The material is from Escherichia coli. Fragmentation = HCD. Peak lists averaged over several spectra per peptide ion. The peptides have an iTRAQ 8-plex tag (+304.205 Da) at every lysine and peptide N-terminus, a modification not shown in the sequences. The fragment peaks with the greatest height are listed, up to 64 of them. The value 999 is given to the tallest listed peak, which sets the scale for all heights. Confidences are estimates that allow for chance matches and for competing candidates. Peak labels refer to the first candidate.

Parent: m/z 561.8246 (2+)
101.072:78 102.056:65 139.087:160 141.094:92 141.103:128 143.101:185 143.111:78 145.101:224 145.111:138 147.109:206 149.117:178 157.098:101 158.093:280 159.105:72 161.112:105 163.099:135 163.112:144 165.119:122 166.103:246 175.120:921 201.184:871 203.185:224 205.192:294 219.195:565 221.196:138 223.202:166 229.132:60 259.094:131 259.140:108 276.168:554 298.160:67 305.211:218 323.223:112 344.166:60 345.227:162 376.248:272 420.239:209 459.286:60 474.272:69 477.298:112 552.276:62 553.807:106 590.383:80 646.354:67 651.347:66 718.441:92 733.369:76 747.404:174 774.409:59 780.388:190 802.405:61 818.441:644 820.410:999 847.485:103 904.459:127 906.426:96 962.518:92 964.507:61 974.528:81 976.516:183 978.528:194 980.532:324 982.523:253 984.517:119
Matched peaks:
| m/z | ion |
|---|---|
| 175.120 | y1 +R |
| 276.168 | y2 +T |
| 646.354 | y5 +LQE |
| 747.404 | y6 +T |
| 376.248 | b1 +A |
| 477.298 | b2 +T |
| 590.383 | b3 +L |
| 718.441 | b4 +Q |
| 847.485 | b5 +E |
| 158.093 | y1-NH3 |
| 259.140 | y2-NH3 |
| 459.286 | b2-H2O |
| 101.072 | immonium Q |
| 102.056 | immonium E |
| 305.211 | tag ion |
Rank 1: ATLQETR
Probability: 0.99
Mods: only the fixed ones; Theoretical neutral mass: 1121.6347 Da; Share of listed intensity explained: 26%; Bond coverage: 6 of 6; Stretches of unproven order: none